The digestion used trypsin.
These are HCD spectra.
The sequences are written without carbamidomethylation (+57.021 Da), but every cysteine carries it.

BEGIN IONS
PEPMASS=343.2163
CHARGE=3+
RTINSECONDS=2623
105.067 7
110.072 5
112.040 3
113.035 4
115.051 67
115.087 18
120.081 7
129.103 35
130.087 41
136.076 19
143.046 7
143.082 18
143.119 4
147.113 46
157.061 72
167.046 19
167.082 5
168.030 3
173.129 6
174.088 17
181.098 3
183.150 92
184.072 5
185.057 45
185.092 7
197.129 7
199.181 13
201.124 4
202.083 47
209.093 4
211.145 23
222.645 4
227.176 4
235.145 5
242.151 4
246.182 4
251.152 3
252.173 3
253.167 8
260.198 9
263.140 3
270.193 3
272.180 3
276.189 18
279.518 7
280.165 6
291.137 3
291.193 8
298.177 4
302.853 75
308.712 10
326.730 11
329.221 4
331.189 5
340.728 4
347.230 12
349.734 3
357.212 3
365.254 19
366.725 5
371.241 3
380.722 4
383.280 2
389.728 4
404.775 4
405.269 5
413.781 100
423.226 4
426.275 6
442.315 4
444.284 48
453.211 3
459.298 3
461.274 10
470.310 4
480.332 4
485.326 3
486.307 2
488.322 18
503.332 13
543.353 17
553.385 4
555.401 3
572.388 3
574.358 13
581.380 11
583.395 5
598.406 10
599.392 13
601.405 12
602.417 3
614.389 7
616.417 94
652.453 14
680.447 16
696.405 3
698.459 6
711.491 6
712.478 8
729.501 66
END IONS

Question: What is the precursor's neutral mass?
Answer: The expression (m/z − 1.00728) × 3 evaluates to 1026.627 Da.

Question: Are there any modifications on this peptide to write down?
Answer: None.

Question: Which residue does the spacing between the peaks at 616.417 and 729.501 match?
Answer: gap=113.084; residue=leucine or isoleucine (L/I); residue mass=113.084

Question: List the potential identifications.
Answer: SNPIIRTVK (firm, 99%)

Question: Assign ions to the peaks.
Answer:
147.113: y1
246.182: y2
347.230: y3
503.332: y4
252.173: y4²⁺
616.417: y5
308.712: y5²⁺
729.501: y6
365.254: y6²⁺
413.781: y7²⁺
276.189: y7³⁺
202.083: b2
129.103: y1-H2O
130.087: y1-NH3
329.221: y3-H2O
485.326: y4-H2O
486.307: y4-NH3
598.406: y5-H2O
599.392: y5-NH3
711.491: y6-H2O
712.478: y6-NH3
404.775: y7-H2O²⁺
405.269: y7-NH3²⁺
184.072: b2-H2O
185.057: b2-NH3
174.088: a2
371.241: internal IRT
383.280: internal IIR
470.310: internal IRTV
480.332: internal PIIR
581.380: internal PIIRT
680.447: internal PIIRTV